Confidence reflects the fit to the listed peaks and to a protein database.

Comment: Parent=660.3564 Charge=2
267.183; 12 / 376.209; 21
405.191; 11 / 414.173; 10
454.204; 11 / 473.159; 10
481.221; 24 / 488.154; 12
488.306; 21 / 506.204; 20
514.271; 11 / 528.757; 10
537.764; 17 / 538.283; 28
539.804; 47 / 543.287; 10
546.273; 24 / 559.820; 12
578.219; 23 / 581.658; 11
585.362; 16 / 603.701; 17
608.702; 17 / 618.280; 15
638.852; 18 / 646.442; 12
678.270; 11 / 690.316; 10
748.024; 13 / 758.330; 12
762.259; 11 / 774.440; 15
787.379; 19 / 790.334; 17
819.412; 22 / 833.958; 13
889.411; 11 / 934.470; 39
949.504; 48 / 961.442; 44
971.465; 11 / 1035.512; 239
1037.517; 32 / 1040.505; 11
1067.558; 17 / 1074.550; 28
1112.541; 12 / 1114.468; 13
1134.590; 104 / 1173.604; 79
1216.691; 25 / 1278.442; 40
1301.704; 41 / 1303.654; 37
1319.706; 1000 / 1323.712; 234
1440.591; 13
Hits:
1. K[Carbamidomethyl]VTC[Carbamidomethyl]TNAELVK (prob. 0.50)
2. [Carbamidomethyl]-KVTC[Carbamidomethyl]TNAELVK (prob. 0.40)
Positional isomers that this scan does not fully resolve.
Taxon: Homo sapiens
Explained peaks, taking the likeliest candidate:
b2-H2O: 267.183
b8^2+: 481.221
y4: 488.306
b9-H2O^2+: 528.757
b9^2+: 537.764
b4: 546.273
y7: 774.440
y8: 934.470
b8: 961.442
y9: 1035.512
y10: 1134.590
b10: 1173.604
precursor: 1319.706

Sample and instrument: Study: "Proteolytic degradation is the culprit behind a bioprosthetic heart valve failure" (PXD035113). The biological source of the sample is Homo sapiens. The digestion used trypsin. Which instrument? maXis.